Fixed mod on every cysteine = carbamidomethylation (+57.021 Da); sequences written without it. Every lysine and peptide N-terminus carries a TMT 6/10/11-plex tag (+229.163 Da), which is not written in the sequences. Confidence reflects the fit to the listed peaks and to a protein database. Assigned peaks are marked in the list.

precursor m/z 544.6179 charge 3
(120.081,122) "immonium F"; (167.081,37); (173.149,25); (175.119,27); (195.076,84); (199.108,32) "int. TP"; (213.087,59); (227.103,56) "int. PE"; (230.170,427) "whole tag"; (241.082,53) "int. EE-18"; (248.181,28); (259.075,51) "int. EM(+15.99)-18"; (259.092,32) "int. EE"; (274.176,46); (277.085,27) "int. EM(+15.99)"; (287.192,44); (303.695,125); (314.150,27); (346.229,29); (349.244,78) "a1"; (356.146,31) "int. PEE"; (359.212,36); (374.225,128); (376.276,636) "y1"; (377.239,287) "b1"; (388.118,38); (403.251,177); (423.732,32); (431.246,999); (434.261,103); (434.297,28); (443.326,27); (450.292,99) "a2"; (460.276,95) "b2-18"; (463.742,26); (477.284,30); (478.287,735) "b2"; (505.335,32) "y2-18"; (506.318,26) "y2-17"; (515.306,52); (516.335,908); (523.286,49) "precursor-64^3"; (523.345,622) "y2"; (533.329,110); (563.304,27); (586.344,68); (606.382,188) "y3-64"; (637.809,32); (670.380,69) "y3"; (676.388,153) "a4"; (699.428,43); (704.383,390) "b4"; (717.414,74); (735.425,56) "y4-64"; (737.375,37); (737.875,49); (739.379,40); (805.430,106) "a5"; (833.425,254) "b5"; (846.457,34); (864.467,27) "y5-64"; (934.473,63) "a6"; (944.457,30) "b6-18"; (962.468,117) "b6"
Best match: FTPEEEM(+15.99)FK, confident, 99%
Chemical formula: C69[13C]8H116N12[15N]2O22S
Error: +0.0 ppm
Intensity explained: 58%
Cleavages seen: 7 of 8
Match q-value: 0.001
Neutral mass: 1630.832 Da

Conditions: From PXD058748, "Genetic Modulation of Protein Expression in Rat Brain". The sample analysed here came from Rattus norvegicus. The sample: material: whole brain. The enzyme used for digestion was trypsin. The fragmentation method was HCD, and the measurements were made on Orbitrap Fusion.